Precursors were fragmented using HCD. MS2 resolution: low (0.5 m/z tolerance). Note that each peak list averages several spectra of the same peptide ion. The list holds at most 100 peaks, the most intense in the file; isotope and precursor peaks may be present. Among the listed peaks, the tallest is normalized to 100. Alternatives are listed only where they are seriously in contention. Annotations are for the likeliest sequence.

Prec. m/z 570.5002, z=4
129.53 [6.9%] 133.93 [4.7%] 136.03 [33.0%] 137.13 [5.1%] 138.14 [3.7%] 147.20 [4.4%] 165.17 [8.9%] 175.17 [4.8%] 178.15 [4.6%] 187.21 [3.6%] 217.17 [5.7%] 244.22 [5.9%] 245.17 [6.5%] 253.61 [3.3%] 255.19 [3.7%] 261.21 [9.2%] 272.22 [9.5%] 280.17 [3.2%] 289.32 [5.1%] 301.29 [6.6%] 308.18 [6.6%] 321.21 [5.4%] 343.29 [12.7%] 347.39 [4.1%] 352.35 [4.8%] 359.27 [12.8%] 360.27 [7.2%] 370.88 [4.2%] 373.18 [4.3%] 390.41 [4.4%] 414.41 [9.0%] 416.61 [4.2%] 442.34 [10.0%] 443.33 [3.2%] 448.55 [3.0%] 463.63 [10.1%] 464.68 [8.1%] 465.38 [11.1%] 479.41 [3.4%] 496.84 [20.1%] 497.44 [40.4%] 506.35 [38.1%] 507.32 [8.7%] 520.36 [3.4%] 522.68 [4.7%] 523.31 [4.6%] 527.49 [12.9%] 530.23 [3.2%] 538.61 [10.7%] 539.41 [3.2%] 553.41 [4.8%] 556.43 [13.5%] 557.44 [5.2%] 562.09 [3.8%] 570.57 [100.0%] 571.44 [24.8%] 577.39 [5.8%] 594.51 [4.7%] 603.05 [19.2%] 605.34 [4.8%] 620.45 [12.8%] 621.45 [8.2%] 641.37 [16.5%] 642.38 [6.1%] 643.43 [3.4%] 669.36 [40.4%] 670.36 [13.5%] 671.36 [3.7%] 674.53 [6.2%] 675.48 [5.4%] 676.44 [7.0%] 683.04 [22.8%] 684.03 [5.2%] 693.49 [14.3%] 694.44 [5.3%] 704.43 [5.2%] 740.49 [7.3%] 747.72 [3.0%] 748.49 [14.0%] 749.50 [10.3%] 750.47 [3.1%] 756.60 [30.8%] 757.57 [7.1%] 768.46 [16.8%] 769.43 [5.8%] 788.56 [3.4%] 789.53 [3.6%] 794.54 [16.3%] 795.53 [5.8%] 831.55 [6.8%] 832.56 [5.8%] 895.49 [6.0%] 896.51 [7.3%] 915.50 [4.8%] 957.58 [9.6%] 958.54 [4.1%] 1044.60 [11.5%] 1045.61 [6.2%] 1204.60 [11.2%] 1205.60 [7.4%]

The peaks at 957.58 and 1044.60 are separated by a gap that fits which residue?
Between the peaks lies a gap of 87.02, matching serine (S), for which the residue mass is 87.03.

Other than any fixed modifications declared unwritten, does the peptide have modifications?
Yes. On the peptide: oxidation on M4, carbamidomethylation on C8 and carbamidomethylation on C9.

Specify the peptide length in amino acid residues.
Peptide length = 18 residues.

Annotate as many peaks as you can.
175.17 is y1, 272.22 is y2, 343.29 is y3, 442.34 is y4, 556.43 is y5, 693.49 is y6, 347.39 is y6++, 794.54 is y7, 957.58 is y8, 479.41 is y8++, 1044.60 is y9, 1204.60 is y10, 603.05 is y10++, 683.04 is y11++, 756.60 is y12++, 244.22 is b2, 359.27 is b3, 506.35 is b4, 669.36 is b5, 768.46 is b6, 915.50 is b7, 676.44 is y6-NH3, 641.37 is a5 or y15+++, 136.03 is immonium Y, 443.33 is y4 isotope, 507.32 is b4 isotope, 557.44 is y5 isotope, 670.36 is b5 isotope, 694.44 is y6 isotope, 769.43 is b6 isotope, 795.53 is y7 isotope, 958.54 is y8 isotope, 1045.61 is y9 isotope, 1205.60 is y10 isotope

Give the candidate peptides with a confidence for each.
RSDM[Oxidation]YVFC[Carbamidomethyl]C[Carbamidomethyl]SYTHNVAPR (confident)

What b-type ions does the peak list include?
b2, b3, b4, b5, b6 and b7.